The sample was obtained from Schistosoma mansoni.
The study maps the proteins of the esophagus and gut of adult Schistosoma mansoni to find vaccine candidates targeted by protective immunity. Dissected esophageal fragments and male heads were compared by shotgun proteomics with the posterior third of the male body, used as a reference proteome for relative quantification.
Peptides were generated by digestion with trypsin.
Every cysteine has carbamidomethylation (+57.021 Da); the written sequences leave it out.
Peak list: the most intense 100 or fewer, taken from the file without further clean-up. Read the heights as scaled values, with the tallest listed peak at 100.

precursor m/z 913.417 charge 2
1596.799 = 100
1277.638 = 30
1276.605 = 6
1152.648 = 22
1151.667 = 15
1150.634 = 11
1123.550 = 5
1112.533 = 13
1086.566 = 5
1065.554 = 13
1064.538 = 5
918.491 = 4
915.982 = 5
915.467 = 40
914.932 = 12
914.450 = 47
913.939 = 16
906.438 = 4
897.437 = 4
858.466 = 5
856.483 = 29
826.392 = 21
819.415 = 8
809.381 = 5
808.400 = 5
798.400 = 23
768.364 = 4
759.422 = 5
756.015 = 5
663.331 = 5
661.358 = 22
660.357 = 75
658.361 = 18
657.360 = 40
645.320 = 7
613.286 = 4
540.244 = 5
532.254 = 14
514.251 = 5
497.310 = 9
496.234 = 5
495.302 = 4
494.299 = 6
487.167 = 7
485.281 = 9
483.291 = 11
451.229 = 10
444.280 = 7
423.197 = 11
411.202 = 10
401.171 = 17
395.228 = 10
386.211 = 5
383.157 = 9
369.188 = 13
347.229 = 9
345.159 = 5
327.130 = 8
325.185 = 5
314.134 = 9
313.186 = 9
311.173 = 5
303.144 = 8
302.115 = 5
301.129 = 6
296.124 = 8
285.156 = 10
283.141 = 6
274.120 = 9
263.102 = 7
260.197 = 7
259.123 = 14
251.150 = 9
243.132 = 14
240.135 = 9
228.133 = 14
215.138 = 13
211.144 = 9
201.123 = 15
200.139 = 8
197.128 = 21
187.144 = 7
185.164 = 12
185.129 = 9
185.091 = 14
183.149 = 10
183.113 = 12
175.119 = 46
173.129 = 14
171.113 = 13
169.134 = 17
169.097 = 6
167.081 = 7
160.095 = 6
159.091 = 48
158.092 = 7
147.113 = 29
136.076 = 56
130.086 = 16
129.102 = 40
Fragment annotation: y1 +K 147.113; y2 +I 260.197; y3 +S 347.229; y6 +PSE 660.357; y7 +V 759.422; y8 +P 856.483; b2 +FD 263.102; y1-H2O 129.102; y1-NH3 130.086; Imm-W 159.091; Imm-W iso1 160.095; y6 iso1 661.358
Match: FDWNMM[Oxidation]EPVPSESIK (about even); else FDWNM[Oxidation]MEPVPSESIK (about even)
Positional isomers that this scan does not fully resolve.
Taxon: Schistosoma mansoni
Neutral mass: 1824.819 Da